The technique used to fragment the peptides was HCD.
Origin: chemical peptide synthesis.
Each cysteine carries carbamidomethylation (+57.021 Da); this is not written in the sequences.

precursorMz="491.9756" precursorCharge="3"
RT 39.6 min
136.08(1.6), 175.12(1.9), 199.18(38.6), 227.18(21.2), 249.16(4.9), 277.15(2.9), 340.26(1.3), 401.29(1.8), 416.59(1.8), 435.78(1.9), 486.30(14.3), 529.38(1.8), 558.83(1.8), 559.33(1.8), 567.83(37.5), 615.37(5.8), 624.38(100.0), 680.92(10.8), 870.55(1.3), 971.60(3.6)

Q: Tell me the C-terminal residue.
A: Arginine, symbol R.

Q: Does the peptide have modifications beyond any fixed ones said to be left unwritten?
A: No reportable modification.

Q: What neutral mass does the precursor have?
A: That works out to 1472.905 Da: (m/z − 1.00728) × 3.

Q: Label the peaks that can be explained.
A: 175.12 is y1 +R, 401.29 is y3 +II, 529.38 is y4 +K, 870.55 is y7 +NNL, 435.78 is y7²⁺, 971.60 is y8 +T, 486.30 is y8²⁺, 567.83 is y9²⁺ +Y, 624.38 is y10²⁺ +I, 416.59 is y10³⁺, 680.92 is y11²⁺ +I, 227.18 is b2 +II, 340.26 is b3 +I, 558.83 is y9-H2O²⁺, 559.33 is y9-NH3²⁺, 615.37 is y10-H2O²⁺, 199.18 is a2, 249.16 is int IY-CO, 277.15 is int IY, 136.08 is immonium Y

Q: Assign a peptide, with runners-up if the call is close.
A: IIIYTNNLKIIR
Match confidence: secure